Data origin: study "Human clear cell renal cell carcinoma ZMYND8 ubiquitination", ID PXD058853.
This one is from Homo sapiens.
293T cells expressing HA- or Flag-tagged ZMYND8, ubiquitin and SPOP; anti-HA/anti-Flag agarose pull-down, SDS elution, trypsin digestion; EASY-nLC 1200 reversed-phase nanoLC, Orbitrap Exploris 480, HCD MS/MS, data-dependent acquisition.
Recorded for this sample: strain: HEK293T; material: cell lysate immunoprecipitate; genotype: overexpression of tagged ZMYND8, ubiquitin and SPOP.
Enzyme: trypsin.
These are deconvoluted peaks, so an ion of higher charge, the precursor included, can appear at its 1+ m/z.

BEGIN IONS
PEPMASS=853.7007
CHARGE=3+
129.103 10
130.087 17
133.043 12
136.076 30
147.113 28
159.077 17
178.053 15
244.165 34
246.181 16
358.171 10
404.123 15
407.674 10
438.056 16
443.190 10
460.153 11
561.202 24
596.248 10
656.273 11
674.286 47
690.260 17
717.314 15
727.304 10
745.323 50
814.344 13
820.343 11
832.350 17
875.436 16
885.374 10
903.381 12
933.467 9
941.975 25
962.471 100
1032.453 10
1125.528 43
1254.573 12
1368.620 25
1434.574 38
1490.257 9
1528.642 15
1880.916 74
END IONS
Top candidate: PSDC[Carbamidomethyl]TLASAQC[Carbamidomethyl]NEYSEEEELVK
Confidence: 99%
Other contenders: -
Monoisotopic mass: 2558.0789 Da | Error: +0.5 ppm | Matched intensity: 71% | Cleavages seen: 14 of 21 | Protein: ATP-dependent RNA helicase DHX30 (DHX30, Q7L2E3) | Order not fixed by the main ion series: P1-C4, E16-L20
Matched peaks: 129.103 y1-H2O, 130.087 y1-NH3, 133.043 Imm-C(cam), 136.076 Imm-Y, 147.113 y1, 159.077 int. AS, 246.181 y2, 358.171 int. ASAQ, 404.123 int. C[Carbamidomethyl]NE, 460.153 b4, 561.202 b5, 656.273 b6-H2O, 674.286 b6, 727.304 b7-H2O, 745.323 b7, 814.344 b8-H2O, 820.343 y13-NH3^2, 832.350 b8, 875.436 y7, 885.374 b9-H2O, 903.381 b9, 962.471 y8, 1125.528 y9, 1254.573 y10, 1368.620 y11, 1434.574 b13, 1528.642 y12